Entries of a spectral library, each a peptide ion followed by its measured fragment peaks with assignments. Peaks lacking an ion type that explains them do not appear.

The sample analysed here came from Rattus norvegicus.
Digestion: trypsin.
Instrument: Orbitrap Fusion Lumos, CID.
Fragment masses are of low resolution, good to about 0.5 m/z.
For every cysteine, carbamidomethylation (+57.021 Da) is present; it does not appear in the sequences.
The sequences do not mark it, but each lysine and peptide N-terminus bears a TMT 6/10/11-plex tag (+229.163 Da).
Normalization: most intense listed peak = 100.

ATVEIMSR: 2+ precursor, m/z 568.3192
• 630.37 (I=100) (b4)
• 559.30 (I=96) (precursor-18^2)
• 506.26 (I=76) (y4)
• 743.40 (I=64) (b5)
• 874.44 (I=43) (b6)
• 835.41 (I=34) (y7)
• 961.50 (I=28) (b7)
• 376.20 (I=21) (y3-17)
• 301.20 (I=18) (b1)
• 501.33 (I=14) (b3)
• 402.17 (I=13) (b2)
• 245.10 (I=11) (y2-17)
• 734.34 (I=10) (y6)
• 602.35 (I=9) (a4)
• 631.21 (I=6) (b4 M+1)
• 175.19 (I=6) (y1)
• 377.11 (I=5) (y3-17 M+1)
• 635.31 (I=5) (y5)
Certainty: 99%

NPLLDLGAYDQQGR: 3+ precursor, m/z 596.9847
• 878.51 (I=100) (b6-17)
• 512.41 (I=89) (b8^2)
• 476.87 (I=87) (b7^2)
• 316.16 (I=50) (a1)
• 766.34 (I=41) (y6)
• 894.43 (I=36) (y8)
• 782.45 (I=30) (b5)
• 488.37 (I=20) (y4)
• 779.54 (I=19) (b12^2)
• 1023.61 (I=17) (b8)
• 603.20 (I=14) (y5)
• 837.36 (I=13) (y7)
• 536.30 (I=12) (b3-18)
• 767.34 (I=12) (y6 M+1)
• 807.98 (I=11) (b13^2)
• 447.56 (I=10) (y8^2)
• 504.36 (I=10) (y9^2)
• 667.42 (I=9) (b4)
• 952.48 (I=7) (b7)
• 419.42 (I=7) (y7^2)
• 360.17 (I=6) (y3)
• 232.21 (I=6) (y2)
• 618.46 (I=6) (y11^2)
• 489.29 (I=6) (y4 M+1)
• 783.39 (I=5) (b5 M+1)
Certainty: 99%